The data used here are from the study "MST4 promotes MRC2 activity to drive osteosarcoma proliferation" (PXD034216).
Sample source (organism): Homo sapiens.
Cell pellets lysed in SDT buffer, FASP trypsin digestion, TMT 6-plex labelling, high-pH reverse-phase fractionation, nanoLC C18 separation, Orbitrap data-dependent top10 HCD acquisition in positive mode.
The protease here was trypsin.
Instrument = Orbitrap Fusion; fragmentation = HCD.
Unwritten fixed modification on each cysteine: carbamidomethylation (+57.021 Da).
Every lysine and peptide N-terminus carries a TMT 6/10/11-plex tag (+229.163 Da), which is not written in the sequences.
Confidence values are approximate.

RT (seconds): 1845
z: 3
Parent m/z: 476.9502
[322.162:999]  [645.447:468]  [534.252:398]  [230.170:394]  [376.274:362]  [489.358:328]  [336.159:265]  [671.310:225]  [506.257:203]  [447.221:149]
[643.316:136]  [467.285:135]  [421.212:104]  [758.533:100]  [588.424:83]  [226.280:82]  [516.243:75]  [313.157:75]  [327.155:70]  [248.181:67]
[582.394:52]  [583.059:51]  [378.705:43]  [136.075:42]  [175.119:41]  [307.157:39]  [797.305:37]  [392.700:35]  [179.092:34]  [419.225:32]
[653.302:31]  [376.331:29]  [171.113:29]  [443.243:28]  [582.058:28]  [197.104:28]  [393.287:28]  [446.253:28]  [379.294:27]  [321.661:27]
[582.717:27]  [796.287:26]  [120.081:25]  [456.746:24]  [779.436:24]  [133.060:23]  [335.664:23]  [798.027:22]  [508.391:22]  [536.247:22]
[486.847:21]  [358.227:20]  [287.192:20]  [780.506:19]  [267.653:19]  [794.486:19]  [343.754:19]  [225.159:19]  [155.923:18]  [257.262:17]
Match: GCSHIGVLK
Confidence in the match: confident
Lower-ranked matches: none
Modified residues: only the fixed ones; Elemental formula: C57[13C]8H111N15[15N]2O16S; Calculated monoisotopic mass: 1427.8325 Da; Matched intensity: 60%; Protein: Patatin-like phospholipase domain-containing protein 6 (PNPLA6, Q8IY17); Position in protein: 990-998; Taxon: Homo sapiens
Peak labels: [(171.113, "IG internal"), (230.170, "intact tag"), (287.192, "b1"), (327.155, "b4-H2O 2+"), (336.159, "b4 2+"), (376.274, "y1"), (392.700, "b5 2+"), (419.225, "a2"), (421.212, "b6 2+"), (447.221, "b2"), (489.358, "y2"), (506.257, "a3"), (516.243, "b3-H2O"), (534.252, "b3"), (588.424, "y3"), (643.316, "a4"), (645.447, "y4"), (653.302, "b4-H2O"), (671.310, "b4"), (758.533, "y5")]